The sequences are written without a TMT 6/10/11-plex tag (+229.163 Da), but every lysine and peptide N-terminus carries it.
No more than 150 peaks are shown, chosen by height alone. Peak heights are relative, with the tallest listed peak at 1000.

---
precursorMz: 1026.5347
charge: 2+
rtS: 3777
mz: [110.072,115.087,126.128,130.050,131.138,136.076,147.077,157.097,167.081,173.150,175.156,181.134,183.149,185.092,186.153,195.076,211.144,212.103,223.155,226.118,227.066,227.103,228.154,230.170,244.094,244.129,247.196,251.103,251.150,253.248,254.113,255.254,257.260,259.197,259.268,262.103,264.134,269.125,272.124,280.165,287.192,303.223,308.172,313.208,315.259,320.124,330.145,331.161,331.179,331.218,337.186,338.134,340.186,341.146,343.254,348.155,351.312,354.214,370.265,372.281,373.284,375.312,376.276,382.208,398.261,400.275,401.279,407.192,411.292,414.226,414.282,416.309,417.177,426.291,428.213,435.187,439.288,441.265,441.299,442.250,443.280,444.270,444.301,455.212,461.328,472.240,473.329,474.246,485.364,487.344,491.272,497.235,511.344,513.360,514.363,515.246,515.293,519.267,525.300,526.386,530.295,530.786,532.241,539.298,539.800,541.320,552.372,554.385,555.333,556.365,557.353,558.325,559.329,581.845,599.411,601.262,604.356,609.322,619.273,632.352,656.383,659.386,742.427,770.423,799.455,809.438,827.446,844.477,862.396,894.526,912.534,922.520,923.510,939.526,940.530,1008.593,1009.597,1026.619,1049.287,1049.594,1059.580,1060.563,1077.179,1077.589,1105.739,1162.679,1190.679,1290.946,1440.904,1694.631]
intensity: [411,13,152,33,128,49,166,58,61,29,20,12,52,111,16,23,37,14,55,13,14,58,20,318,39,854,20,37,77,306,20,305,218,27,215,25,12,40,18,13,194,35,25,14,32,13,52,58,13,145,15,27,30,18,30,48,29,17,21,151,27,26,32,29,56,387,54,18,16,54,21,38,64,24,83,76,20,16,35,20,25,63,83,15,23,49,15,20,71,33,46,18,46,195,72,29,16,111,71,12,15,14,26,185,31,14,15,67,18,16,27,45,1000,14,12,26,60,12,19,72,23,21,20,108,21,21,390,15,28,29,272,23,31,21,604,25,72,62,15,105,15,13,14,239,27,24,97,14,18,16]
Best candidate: TIDPNGLHLPSYSPSPQ [0.99]
Mods: only the fixed ones
Chemical formula: C89[13C]4H143N22[15N]O29
Precursor mass error: +1.1 ppm
Share of listed intensity explained: 63%
Bonds covered: 14 of 16
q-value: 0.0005
Peptide ends: one end was not made by the enzyme
Assignments: 110.072 imm(H), 126.128 reporter, 131.138 reporter, 136.076 imm(Y), 147.077 y1, 157.097 int. PS-CO, 167.081 int. PS-H2O, 183.149 int. LP-CO, 185.092 int. PS, 211.144 int. LP, 212.103 int. PN, 223.155 int. LH-CO, 226.118 y2-H2O, 227.103 y2-NH3, 230.170 intact tag, 244.129 y2, 251.103 int. SY, 251.150 int. LH, 254.113 int. SPS-H2O, 269.125 int. PNG, 272.124 int. SPS, 303.223 a1, 308.172 int. GLH, 320.124 int. SYS-H2O, 330.145 int. PSY-H2O, 331.161 y3, 331.218 b1, 338.134 int. SYS, 348.155 int. PSY, 382.208 int. PNGL, 416.309 a2, 426.291 b2-H2O, 428.213 y4, 435.187 int. PSYS, 444.301 b2, 497.235 y5-H2O, 515.246 y5, 519.267 int. PNGLH, 530.295 b8-H2O^2, 530.786 b8-NH3^2, 532.241 int. PSYSP, 539.298 b8^2, 539.800 b8^2 M+1, 541.320 b3-H2O, 559.329 b3, 619.273 int. PSYSPS, 632.352 int. PNGLHL, 656.383 b4, 742.427 a5, 770.423 b5, 799.455 a6, 809.438 b6-H2O, 827.446 b6, 862.396 y8, 912.534 a7, 922.520 b7-H2O, 923.510 b7-NH3, 940.530 b7, 1049.594 a8, 1059.580 b8-H2O, 1060.563 b8-NH3, 1077.589 b8, 1162.679 a9, 1190.679 b9

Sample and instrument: The sample originates from Lathyrus oleraceus subsp. oleraceus. Sample conditions: material: seed protein isolate. The digesting enzyme was trypsin. These spectra were measured on Q Exactive.